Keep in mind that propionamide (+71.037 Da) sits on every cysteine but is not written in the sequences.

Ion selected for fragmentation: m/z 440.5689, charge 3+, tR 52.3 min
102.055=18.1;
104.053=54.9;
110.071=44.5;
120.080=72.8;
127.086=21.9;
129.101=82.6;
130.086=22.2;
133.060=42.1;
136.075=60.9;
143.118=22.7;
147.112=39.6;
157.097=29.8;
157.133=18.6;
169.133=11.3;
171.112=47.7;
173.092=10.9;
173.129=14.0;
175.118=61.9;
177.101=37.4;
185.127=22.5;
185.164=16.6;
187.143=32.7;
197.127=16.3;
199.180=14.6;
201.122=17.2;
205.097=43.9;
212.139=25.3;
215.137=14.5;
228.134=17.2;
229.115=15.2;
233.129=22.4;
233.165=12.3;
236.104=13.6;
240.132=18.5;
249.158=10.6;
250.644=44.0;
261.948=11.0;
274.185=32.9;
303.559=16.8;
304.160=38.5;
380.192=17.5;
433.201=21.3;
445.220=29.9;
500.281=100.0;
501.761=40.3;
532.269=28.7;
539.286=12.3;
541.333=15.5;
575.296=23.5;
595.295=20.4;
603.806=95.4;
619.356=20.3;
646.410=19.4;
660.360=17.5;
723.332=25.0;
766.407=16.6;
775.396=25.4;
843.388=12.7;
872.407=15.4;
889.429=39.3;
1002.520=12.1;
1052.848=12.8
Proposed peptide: IGFLNDKVEER
How sure: 99%
Calculated monoisotopic mass: 1318.6881 Da
Intensity explained: 35%
Backbone bonds with an ion: 10 of 10
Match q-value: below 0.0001
Precursor neutral mass: 1318.685 Da
Residues whose order the peaks leave open: none
Interpreted peaks: {"175.12": "y1 +R", "304.16": "y2 +E", "433.20": "y3 +E", "532.27": "y4 +V", "660.36": "y5 +K", "775.40": "y6 +D", "889.43": "y7 +N", "445.22": "y7(2+)", "1002.52": "y8 +L", "501.76": "y8(2+)", "575.30": "y9(2+) +F", "603.81": "y10(2+) +G", "171.11": "b2 +IG", "872.41": "y7-NH3", "595.30": "y10-NH3(2+)", "143.12": "a2", "102.06": "immonium E", "120.08": "immonium F"}

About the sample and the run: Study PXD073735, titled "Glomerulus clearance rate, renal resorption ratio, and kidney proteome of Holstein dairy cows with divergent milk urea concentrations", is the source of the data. organism=Bos taurus. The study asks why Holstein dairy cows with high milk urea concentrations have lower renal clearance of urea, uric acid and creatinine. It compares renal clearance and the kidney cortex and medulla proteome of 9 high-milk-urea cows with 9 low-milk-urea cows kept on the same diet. The proteins had been digested by trypsin. Mass spectrometer used: Q Exactive HF.